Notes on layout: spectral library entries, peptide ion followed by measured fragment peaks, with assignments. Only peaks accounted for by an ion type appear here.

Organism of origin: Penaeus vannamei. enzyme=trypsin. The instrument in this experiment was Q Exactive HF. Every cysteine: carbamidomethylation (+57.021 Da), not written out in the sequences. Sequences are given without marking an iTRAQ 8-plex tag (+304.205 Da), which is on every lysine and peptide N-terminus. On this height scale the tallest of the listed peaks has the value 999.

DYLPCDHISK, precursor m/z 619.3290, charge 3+
(110.072,999) (immonium H);
(538.344,698) (y2);
(696.382,587) (b3);
(420.234,519) (b1);
(583.299,356) (b2);
(603.279,286) (b7++);
(1068.492,274) (b6);
(580.802,246) (y7++);
(651.427,223) (y3);
(451.313,206) (y1);
(136.076,164) (immonium Y);
(394.748,92) (y4++);
(668.385,91) (a3);
(510.176,86) (int(PCDH));
(1160.610,73) (y7);
(788.487,71) (y4);
(133.043,68) (immonium C(cam));
(555.304,60) (a2)
Conf.: 99%

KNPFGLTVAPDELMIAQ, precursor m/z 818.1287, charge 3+
(768.968,999) (b9++);
(939.528,501) (b12++);
(147.076,485) (y1);
(218.113,447) (y2);
(733.451,402) (b8++);
(342.129,397) (int(PDE));
(683.914,271) (b7++);
(130.050,229) (y1-NH3);
(674.908,213) (b7-H2O++);
(305.208,212) (cleaved tag);
(104.053,200) (immonium M);
(724.448,183) (b8-H2O++);
(875.511,174) (b11++ iso1);
(633.391,141) (b6++);
(996.068,140) (b13++);
(875.008,136) (b11++);
(102.055,118) (immonium E);
(201.086,115) (y2-NH3);
(1536.914,86) (b9);
(413.164,85) (int(APDE))
Conf.: 99%